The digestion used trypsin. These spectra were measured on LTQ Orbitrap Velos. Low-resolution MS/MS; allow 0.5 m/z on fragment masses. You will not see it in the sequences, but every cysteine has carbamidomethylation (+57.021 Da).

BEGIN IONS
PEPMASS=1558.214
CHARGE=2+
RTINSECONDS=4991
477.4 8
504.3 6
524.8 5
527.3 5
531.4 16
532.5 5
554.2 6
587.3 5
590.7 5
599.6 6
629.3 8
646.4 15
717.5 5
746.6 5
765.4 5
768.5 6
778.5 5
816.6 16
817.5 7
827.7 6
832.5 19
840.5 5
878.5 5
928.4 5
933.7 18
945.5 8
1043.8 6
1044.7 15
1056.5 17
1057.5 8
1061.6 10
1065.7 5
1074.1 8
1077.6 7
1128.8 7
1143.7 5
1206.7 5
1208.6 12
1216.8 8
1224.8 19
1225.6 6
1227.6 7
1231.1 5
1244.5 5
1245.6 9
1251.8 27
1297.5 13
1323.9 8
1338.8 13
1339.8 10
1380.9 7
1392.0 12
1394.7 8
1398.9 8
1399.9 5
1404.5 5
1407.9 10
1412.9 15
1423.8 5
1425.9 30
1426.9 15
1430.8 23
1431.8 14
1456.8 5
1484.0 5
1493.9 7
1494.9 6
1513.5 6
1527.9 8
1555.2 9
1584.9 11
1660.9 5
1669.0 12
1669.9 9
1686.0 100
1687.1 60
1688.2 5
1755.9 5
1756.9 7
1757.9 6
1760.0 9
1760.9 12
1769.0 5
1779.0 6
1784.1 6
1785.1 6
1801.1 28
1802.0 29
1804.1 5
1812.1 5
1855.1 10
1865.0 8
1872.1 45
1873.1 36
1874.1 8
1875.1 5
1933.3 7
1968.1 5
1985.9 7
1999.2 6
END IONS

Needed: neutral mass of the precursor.
That works out to 3114.413 Da: (m/z − 1.00728) × 2.

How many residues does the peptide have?
27 residues long.

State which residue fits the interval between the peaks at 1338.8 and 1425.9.
The gap comes to 87.1. The residue that fits is serine (S), residue mass 87.0.

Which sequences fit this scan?
FGSYCPTTCGIADFLSNYQTSVDKDLR
Confidence in the match: secure, 99%

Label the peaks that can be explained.
1686.0	y14
1687.1	y14 iso1
1872.1	y16
1873.1	y16 iso1
1425.9	y12
1802.0	y15 iso1
1801.1	y15
1430.8	b13
1224.8	y10
832.5	y7
933.7	y8
1056.5	b9-H2O
531.4	y4
646.4	y5
1044.7	y9-NH3
1426.9	y12 iso1
1412.9	y24++
1431.8	b13 iso1
1297.5	b12-H2O
1338.8	y11
1669.0	y14-NH3
1407.9	y12-H2O
1339.8	y11 iso1
1061.6	y9
1855.1	y16-NH3
1669.9	y14-NH3 iso1
1760.0	b16-H2O
1216.8	a11
1057.5	b9-H2O iso1
1784.1	y15-NH3
1043.8	y9-H2O
1225.6	y10 iso1
1785.1	y15-NH3 iso1
1206.7	y10-H2O
532.5	y4 iso1
587.3	a5
1968.1	y17-NH3
1244.5	b11

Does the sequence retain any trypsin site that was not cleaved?
Missed sites: 1, after K24.

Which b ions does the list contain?
b11 and b13.

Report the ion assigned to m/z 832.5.
The peak at m/z 832.5 is assigned to y7, which represents the last 7 residues (SVDKDLR), charge 1+.